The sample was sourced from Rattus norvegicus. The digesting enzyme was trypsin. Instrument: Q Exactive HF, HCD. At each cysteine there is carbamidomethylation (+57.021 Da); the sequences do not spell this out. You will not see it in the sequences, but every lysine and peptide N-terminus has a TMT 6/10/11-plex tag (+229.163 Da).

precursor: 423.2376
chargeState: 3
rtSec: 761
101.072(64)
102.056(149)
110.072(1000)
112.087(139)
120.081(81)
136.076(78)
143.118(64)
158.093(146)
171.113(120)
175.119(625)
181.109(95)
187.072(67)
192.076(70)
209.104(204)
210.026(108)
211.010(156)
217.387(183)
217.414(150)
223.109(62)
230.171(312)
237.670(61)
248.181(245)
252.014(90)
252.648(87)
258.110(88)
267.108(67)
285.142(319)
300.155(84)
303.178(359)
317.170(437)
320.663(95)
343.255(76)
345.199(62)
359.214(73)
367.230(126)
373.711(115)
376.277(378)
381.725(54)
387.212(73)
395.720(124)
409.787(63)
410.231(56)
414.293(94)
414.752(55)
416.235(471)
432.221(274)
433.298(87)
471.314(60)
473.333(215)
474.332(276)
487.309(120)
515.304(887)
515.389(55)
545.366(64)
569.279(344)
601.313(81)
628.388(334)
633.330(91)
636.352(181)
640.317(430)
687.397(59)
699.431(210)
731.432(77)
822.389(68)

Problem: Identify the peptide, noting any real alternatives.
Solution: DAVIAHEQR
Chance of being right: 99%

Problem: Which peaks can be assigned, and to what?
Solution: imm H (110.072); b3 (515.304); y1 (175.119); b2 (416.235); y5 (640.317); y2 (303.178); y4 (569.279); b4 (628.388); y4++ (285.142); intact tag (230.171); y3 (432.221); b5 (699.431); internal AH (209.104); imm E (102.056); y1-NH3 (158.093); imm R-NH3 (112.087); internal AV (171.113); a3 (487.309); y5++ (320.663); internal AH-CO (181.109); internal EQ (258.110); internal HE (267.108); imm Q (101.072); internal AV-CO (143.118); b1 (345.199)

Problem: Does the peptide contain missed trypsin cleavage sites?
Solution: Count: 0.

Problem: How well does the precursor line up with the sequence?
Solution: Theoretical m/z 423.2367; mass error +2.1 ppm.

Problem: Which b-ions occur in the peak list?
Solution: b1, b2, b3, b4 and b5.

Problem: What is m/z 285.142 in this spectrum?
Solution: Identity of m/z 285.142: y4++ - the last 4 residues (HEQR), charge 2+.